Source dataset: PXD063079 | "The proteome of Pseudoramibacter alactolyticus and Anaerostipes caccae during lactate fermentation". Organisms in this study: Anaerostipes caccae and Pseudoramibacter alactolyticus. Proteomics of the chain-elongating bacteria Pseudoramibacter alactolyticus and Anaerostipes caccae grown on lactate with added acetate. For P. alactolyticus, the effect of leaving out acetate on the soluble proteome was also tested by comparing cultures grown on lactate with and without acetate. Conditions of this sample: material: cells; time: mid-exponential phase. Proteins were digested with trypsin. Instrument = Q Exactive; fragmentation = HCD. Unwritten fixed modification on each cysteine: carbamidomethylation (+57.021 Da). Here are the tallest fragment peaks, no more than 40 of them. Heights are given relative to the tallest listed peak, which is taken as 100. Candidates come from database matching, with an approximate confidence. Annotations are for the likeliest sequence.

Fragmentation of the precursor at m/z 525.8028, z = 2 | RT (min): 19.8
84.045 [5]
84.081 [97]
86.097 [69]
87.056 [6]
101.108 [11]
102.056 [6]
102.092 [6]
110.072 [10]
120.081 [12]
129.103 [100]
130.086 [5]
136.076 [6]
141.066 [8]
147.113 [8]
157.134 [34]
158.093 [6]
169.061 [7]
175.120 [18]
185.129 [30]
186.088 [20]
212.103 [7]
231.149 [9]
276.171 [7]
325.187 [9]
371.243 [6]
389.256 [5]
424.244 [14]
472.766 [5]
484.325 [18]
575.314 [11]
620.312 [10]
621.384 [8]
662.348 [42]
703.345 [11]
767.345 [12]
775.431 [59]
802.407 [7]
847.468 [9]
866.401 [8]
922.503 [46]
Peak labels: y1 (175.120), y5 (575.314), y6 (662.348), y7 (775.431), y8 (922.503), b2 (276.171), b3 (389.256), y1-NH3 (158.093), b3-H2O (371.243), a1 (101.108), imm. E-H2O (84.045), imm. K-NH3 (84.081), imm. L/I (86.097), imm. E (102.056), imm. F (120.081)
First choice: KFISALSER, probability 99%
Mods: none; Precursor mass error: +3.9 ppm; Share of listed intensity explained: 52%; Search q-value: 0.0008; Source protein: Transcriptional regulator, BlaI/MecI/CopY family (ANACAC_00473, B0MA98); Position in protein: 99-107; Protein's organism: Anaerostipes caccae; Precursor neutral mass: 1049.591 Da; Stretches of unproven order: A5-E8